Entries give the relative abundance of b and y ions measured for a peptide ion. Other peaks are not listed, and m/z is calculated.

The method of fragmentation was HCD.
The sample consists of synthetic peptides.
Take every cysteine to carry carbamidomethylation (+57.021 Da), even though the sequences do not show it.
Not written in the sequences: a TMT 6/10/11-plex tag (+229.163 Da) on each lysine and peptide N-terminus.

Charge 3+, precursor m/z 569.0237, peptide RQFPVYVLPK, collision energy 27
237.168 ... 210 (y2^2+), 293.710 ... 70 (y3^2+), 331.203 ... 30 (b3^2+), 376.276 ... 50 (y1), 379.729 ... 20 (b4^2+),
429.263 ... 110 (b5^2+), 473.328 ... 929 (y2), 510.795 ... 270 (b6^2+), 560.329 ... 749 (b7^2+), 586.413 ... 180 (y3),
616.871 ... 999 (b8^2+), 685.481 ... 50 (y4), 848.544 ... 30 (y5), 857.519 ... 20 (b5), 1020.583 ... 20 (b6),
1119.651 ... 30 (b7), 1232.735 ... 20 (b8)

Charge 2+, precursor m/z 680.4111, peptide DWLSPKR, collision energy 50
175.119 ... 440 (y1), 345.197 ... 999 (b1), 531.276 ... 420 (b2), 629.430 ... 50 (y3), 644.361 ... 160 (b3),
716.462 ... 40 (y4), 731.393 ... 90 (b4), 829.546 ... 30 (y5), 1015.625 ... 110 (y6)

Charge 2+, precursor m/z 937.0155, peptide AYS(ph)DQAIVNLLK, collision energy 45
301.207 ... 829 (b1), 376.276 ... 999 (y1), 464.271 ... 280 (b2), 489.360 ... 410 (y2), 602.444 ... 190 (y3),
716.487 ... 250 (y4), 815.555 ... 240 (y5), 928.639 ... 90 (y6)

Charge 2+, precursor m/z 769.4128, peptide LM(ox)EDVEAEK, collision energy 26
343.254 ... 789 (b1), 376.276 ... 949 (y1), 490.290 ... 230 (b2), 505.318 ... 190 (y2), 576.355 ... 849 (y3),
619.332 ... 260 (b3), 705.398 ... 440 (y4), 734.359 ... 729 (b4), 804.466 ... 999 (y5), 833.428 ... 240 (b5),
919.493 ... 420 (y6), 962.470 ... 400 (b6), 1048.536 ... 240 (y7), 1162.550 ... 559 (b8), 1195.571 ... 500 (y8)

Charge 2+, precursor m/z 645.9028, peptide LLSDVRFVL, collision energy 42
132.102 ... 30 (y1), 231.170 ... 90 (y2), 343.254 ... 460 (b1), 378.239 ... 10 (y3), 456.338 ... 220 (b2),
457.287 ... 250 (b6^2+), 530.821 ... 30 (b7^2+), 534.340 ... 50 (y4), 543.370 ... 130 (b3), 580.355 ... 20 (b8^2+),
633.408 ... 999 (y5), 658.397 ... 959 (b4), 748.435 ... 20 (y6), 757.466 ... 90 (b5), 835.467 ... 60 (y7),
948.551 ... 80 (y8)

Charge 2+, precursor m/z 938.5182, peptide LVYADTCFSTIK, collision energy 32
343.254 ... 979 (b1), 376.276 ... 909 (y1), 442.323 ... 999 (b2), 489.360 ... 280 (y2), 590.407 ... 240 (y3),
605.386 ... 509 (b3), 676.423 ... 310 (b4), 677.440 ... 360 (y4), 791.450 ... 799 (b5), 824.508 ... 230 (y5),
892.498 ... 180 (b6), 984.539 ... 200 (y6), 1052.528 ... 170 (b7), 1085.586 ... 699 (y7), 1199.597 ... 160 (b8),
1200.613 ... 390 (y8), 1271.650 ... 390 (y9), 1286.629 ... 120 (b9), 1387.677 ... 120 (b10), 1434.714 ... 649 (y10),
1500.761 ... 110 (b11), 1533.782 ... 440 (y11)

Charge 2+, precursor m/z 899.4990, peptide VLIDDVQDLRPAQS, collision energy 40
234.108 ... 120 (y2), 305.146 ... 40 (y3), 329.239 ... 999 (b1), 402.198 ... 290 (y4), 442.323 ... 589 (b2),
555.407 ... 160 (b3), 558.299 ... 70 (y5), 670.434 ... 200 (b4), 671.383 ... 969 (y6), 698.904 ... 30 (b10^2+),
785.461 ... 390 (b5), 884.529 ... 80 (b6), 914.469 ... 20 (y8), 1012.588 ... 30 (b7), 1013.537 ... 170 (y9),
1127.615 ... 110 (b8), 1128.564 ... 130 (y10), 1240.699 ... 10 (b9), 1243.591 ... 40 (y11), 1356.675 ... 20 (y12),
1469.759 ... 30 (y13)

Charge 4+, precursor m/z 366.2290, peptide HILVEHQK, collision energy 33
184.118 ... 130 (b1^2+), 240.660 ... 50 (b2^2+), 297.202 ... 70 (b3^2+), 321.200 ... 410 (y3^2+), 367.229 ... 999 (b1),
376.276 ... 639 (y1), 385.722 ... 90 (y4^2+), 411.258 ... 40 (b5^2+), 435.256 ... 160 (y5^2+), 480.313 ... 300 (b2),
491.798 ... 180 (y6^2+), 504.334 ... 390 (y2), 593.397 ... 120 (b3), 641.393 ... 100 (y3), 692.466 ... 60 (b4),
770.436 ... 50 (y4), 821.508 ... 60 (b5)

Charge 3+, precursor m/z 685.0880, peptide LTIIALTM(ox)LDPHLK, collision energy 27
313.713 ... 60 (y3^2+), 343.254 ... 20 (b1), 362.239 ... 999 (y4^2+), 376.276 ... 120 (y1), 419.753 ... 30 (y5^2+),
489.360 ... 90 (y2), 549.813 ... 50 (y7^2+), 557.386 ... 30 (b3), 600.336 ... 50 (y8^2+), 626.419 ... 30 (y3),
656.878 ... 40 (y9^2+), 670.470 ... 30 (b4), 692.397 ... 20 (y10^2+), 723.471 ... 250 (y4), 741.507 ... 60 (b5),
748.939 ... 20 (y11^2+), 782.952 ... 30 (b12^2+), 838.498 ... 70 (y5), 854.591 ... 80 (b6), 856.005 ... 20 (y13^2+),
951.582 ... 20 (y6), 955.639 ... 40 (b7), 1330.785 ... 140 (b10)

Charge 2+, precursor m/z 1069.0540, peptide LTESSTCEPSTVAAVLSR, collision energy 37
175.119 ... 512 (y1), 262.151 ... 179 (y2), 343.254 ... 999 (b1), 375.235 ... 230 (y3), 444.302 ... 487 (b2),
474.303 ... 154 (y4), 545.341 ... 384 (y5), 573.345 ... 666 (b3), 616.378 ... 256 (y6), 660.377 ... 410 (b4),
715.446 ... 102 (y7), 747.409 ... 256 (b5), 816.494 ... 77 (y8), 848.456 ... 230 (b6), 903.526 ... 51 (y9),
1000.579 ... 948 (y10), 1008.487 ... 205 (b7), 1129.621 ... 128 (y11), 1137.530 ... 640 (b8), 1289.652 ... 128 (y12),
1321.614 ... 26 (b10), 1390.699 ... 102 (y13), 1422.662 ... 26 (b11), 1477.732 ... 102 (y14), 1521.730 ... 26 (b12),
1564.764 ... 128 (y15), 1693.806 ... 26 (y16), 1794.854 ... 51 (y17)